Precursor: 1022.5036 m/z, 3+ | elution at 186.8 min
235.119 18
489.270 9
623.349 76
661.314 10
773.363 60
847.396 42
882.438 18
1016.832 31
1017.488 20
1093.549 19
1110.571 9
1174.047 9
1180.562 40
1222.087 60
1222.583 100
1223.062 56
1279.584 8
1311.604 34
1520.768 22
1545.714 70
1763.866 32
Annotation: y4 489.270, y6 661.314, y7 847.396, y10 1180.562, y11 1311.604, y13 1545.714, y13++ 773.363, y21++ 1222.087, b6 623.349, prec-NH3+++ 1016.832, int(PH) 235.119, y21++ 13C 1222.583
Rank 1: [Gln->pyro-Glu]-QGVLKNPHSFINTTPHMSFVWGDDNIK
Estimated confidence: 90%
Formula: C139H205N37O40S; Calculated mass: 3064.4865 Da; Mass error: +0.8 ppm; Share of listed intensity explained: 74%; Bond coverage: 7 of 26; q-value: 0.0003

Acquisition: The analysed material came from Pseudomonas putida KT2440. The sample: strain: PaW85 (KT2440 isogenic); material: whole cells; genotype: rluA deletion; medium: M9 glucose + casamino acids; time: mid-log phase. Digest: trypsin. Analysis was carried out on LTQ Orbitrap XL.